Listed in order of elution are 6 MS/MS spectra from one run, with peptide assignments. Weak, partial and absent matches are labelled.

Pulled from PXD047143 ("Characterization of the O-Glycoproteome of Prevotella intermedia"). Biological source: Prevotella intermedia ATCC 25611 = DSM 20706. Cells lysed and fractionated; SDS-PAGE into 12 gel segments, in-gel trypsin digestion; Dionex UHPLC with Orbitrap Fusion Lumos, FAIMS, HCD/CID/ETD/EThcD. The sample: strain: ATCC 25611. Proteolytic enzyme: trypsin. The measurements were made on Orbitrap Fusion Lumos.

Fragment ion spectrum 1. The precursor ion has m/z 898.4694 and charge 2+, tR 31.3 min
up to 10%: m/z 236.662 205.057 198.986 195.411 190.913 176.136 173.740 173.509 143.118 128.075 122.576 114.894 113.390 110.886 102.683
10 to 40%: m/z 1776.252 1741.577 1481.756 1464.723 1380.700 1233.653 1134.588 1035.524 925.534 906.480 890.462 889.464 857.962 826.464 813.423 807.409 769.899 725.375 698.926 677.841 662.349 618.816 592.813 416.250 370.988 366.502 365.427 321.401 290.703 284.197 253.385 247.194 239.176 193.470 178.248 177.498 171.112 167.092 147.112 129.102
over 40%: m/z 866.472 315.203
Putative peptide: GLLASGNH(cam)VEVVM(ox)TPAK
Assignment confidence: moderate, 70%
Neutral mass: 1794.924 Da
Peak identities:
129.102: y_1-H2O
143.118: a_2
147.112: y_1
171.112: b_2
284.197: b_3
315.203: y_3
416.250: y_4
662.349: y_6
677.841: y_12++
807.409: b_8
813.423: y_15++
826.464: y_8-CH4SO
866.472: p-CH4SO++
889.464: p-H2O++
890.462: y_8
906.480: b_9
925.534: y_9-CH4SO
1035.524: b_10
1134.588: b_11
1233.653: b_12
1380.700: b_13
1464.723: b_14-NH3
1481.756: b_14

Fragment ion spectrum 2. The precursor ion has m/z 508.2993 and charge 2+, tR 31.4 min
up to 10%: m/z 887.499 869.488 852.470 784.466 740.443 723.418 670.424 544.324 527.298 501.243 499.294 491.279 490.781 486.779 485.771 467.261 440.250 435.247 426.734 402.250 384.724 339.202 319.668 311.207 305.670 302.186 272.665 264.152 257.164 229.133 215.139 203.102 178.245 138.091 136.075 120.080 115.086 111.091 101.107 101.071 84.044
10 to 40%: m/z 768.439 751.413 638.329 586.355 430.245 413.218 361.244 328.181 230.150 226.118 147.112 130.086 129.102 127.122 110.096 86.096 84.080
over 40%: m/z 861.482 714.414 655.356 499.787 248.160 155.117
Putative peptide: (+26)-KFGAPQITK
Assignment confidence: strong, 90%
PTMs: an acetaldehyde adduct on the N-terminus | Precursor error: -2.1 ppm | Bond coverage: 7 of 8 | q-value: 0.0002 | Neutral mass: 1014.584 Da | Residues the ladder does not order: G3-A4
Peak identities:
84.044: imm(Q-NH3)
84.080: imm(K-NH3)
86.096: imm(L/I)
101.071: imm(Q)
101.107: imm(K)
120.080: imm(F)
127.122: a_1
129.102: y_1-H2O
130.086: y_1-NH3
147.112: y_1
155.117: b_1
215.139: internal IT
226.118: internal PQ
230.150: y_2-H2O
248.160: y_2
264.152: b_5++
302.186: b_2
319.668: b_6-NH3++
328.181: b_6++
339.202: internal PQI
361.244: y_3
384.724: b_7++
402.250: a_4
413.218: b_4-NH3
426.734: b_8-NH3++
430.245: b_4
435.247: b_8++
440.250: internal PQIT
499.294: p-H2O++
499.787: p-NH3++
527.298: b_5
586.355: y_5
638.329: b_6-NH3
655.356: b_6
714.414: y_7
740.443: a_7
751.413: b_7-NH3
768.439: b_7
861.482: y_8
869.488: b_8

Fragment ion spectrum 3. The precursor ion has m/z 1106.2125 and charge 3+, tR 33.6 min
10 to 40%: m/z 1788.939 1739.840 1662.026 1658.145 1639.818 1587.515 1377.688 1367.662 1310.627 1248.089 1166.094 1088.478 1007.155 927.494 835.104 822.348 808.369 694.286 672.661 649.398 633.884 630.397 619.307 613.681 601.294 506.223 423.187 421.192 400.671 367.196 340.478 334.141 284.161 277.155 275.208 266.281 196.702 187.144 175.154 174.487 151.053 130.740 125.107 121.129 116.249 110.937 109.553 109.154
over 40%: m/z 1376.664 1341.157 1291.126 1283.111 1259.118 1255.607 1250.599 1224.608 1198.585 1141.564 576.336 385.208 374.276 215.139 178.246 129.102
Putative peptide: LTSTYAVANNGGN(deam)TVITTNLKDNM(ox)TESDVKK
Assignment confidence: weak, 60%
Other candidates: LTSTYAVANN(deam)GGNTVITTNLKDNM(ox)TESDVKK (very weak, 15%); LTSTYAVANNGGNTVITTN(deam)LKDNM(ox)TESDVKK (very weak, 5%)
The site of the modification is ambiguous.
Neutral mass: 3315.616 Da
Peak identities for the leading candidate:
129.102: y_1-H2O
187.144: a_2
215.139: b_2
275.208: y_2
284.161: b_3-H2O
374.276: y_3
385.208: b_4-H2O
423.187: internal STYA
576.336: y_5
619.307: b_6-H2O
1141.564: y_21++
1198.585: y_22++
1255.607: y_23++
1259.118: y_24-CH4SO++
1291.126: y_24++
1310.627: y_11
1367.662: y_26-NH3++
1739.840: y_15
1788.939: y_16-CH4SO

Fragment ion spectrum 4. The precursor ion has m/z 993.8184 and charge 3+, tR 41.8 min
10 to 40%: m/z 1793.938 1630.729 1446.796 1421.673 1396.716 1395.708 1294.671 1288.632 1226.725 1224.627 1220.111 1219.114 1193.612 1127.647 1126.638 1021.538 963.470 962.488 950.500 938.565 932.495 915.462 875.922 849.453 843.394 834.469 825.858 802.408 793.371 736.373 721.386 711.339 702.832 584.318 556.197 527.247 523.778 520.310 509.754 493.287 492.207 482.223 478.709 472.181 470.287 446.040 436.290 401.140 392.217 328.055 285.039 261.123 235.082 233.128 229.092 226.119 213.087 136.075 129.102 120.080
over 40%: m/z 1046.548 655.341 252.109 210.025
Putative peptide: NHKLENITAGNNDYTTFPDLSNKPYL
Assignment confidence: very strong, 99%
PTMs: none | Precursor error: -2.6 ppm | Bond coverage: 15 of 25 | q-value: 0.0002 | Neutral mass: 2978.433 Da | Cleavage: one end was not made by the enzyme | Residues the ladder does not order: N1-H2, K3-L4, E5-N6, G10-D13, P18-D19, S21-N22, P24-L26
Peak identities:
120.080: imm(F)
136.075: imm(Y)
213.087: internal PD
229.092: internal NN
233.128: internal PY-CO
235.082: b_2-NH3
252.109: b_2
261.123: internal PY
392.217: y_3
401.140: internal GNND
493.287: b_4
520.310: y_4
523.778: y_9++
527.247: internal PDLSN
655.341: internal PDLSNK
702.832: b_13-NH3++
711.339: b_13++
721.386: y_6
736.373: b_6
834.469: y_7
843.394: b_15++
849.453: b_7
932.495: b_8-H2O
950.500: b_8
1021.538: b_9
1046.548: y_9
1193.612: y_10
1288.632: b_12-H2O
1294.671: y_11
1395.708: y_12
1396.716: y_12 13C
1421.673: b_13

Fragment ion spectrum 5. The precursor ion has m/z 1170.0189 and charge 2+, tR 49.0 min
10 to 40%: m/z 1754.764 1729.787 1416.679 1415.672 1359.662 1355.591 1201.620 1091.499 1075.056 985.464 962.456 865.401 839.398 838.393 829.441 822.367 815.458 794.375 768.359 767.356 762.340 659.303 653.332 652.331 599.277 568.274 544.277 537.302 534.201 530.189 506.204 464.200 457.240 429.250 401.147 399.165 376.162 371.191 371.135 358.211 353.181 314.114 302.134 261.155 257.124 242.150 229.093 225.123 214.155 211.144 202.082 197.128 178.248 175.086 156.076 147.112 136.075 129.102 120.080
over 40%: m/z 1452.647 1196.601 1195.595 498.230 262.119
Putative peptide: QLETNPWDTYESIYTPGSTH
Assignment confidence: strong, 90%
PTMs: none | Precursor error: -6.7 ppm | Bond coverage: 9 of 19 | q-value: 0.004 | Neutral mass: 2338.023 Da | Cleavage: one end was not made by the enzyme | Residues the ladder does not order: Q1-L2, T4-Y10, S12-I13, P16-S18
Peak identities:
136.075: imm(Y)
156.076: y_1
214.155: a_2
225.123: b_2-NH3
242.150: b_2
257.124: y_2
353.181: b_3-H2O
371.191: b_3
399.165: internal PWD
498.230: y_5
568.274: b_5-H2O
599.277: y_6
762.340: y_7
962.456: y_9
1091.499: y_10

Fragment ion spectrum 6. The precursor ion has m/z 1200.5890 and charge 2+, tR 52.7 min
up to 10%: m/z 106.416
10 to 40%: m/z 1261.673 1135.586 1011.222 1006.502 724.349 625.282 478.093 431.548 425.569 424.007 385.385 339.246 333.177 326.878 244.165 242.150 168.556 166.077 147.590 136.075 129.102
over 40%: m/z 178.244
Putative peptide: no reliable match
Neutral mass: 2399.163 Da